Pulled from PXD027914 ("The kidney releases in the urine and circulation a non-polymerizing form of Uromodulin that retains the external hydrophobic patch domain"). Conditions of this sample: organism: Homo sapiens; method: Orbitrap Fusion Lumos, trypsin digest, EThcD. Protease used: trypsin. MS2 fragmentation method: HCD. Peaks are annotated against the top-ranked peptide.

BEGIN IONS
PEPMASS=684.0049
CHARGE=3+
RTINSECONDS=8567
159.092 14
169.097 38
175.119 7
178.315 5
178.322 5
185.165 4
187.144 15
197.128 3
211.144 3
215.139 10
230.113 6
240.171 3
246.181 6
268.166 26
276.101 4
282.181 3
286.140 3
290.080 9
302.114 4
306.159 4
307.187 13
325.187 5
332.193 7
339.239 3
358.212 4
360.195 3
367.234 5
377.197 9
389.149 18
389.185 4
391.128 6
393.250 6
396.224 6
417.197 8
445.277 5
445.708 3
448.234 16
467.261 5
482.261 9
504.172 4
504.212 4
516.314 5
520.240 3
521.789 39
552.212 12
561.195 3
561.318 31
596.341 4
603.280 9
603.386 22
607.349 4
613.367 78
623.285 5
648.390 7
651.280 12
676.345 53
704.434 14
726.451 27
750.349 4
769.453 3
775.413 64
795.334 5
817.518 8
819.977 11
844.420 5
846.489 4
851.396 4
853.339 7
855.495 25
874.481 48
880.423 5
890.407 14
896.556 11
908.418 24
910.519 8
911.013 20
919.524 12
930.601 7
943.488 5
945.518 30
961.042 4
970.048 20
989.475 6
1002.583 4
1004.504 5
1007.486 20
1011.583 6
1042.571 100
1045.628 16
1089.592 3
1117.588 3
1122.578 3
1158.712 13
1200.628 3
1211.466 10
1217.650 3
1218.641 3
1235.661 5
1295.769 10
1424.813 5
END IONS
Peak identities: y3 +NAK = 332.193 | y4 +L = 445.277 | y5 +A = 516.314 | y6 +P = 613.367 | y6²⁺ = 307.187 | y7 +I = 726.451 | y9 +GI = 896.556 | y10 +D = 1011.583 | b2 +C[Carbamidomethyl]E = 290.080 | b3 +V = 389.149 | b4 +Y = 552.212 | b5 +V = 651.280 | b7 +SD = 853.339 | b10 +WDG = 1211.466 | y6-NH3 = 596.341 | a5 = 623.285 | imm(W) = 159.092
Proposed sequence: C[Carbamidomethyl]EVYVSDWDGIIPALNAK, 99%
PTMs: carbamidomethylation on C1
Chemical formula: C92H140N22O29S
Calculated mass: 2048.9877 Da
Intensity explained: 20%
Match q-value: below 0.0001
Observed mass: 2048.993 Da
Further peaks fit a co-eluting peptide: VLM[Oxidation]QDFTGVPAVVDLAAMR (3+), giving y1 = 175.119 | y2 = 306.159 | b3 = 360.195 | y3 = 377.197 | y4 = 448.234 | y5 = 561.318 | b5 = 603.280 | y6 = 676.345 | b6 = 750.349 | y7 = 775.413 | b7 = 851.396 | y8 = 874.481 | b8 = 908.418 | y9 = 945.518 | b9 = 1007.486 | y10 = 1042.571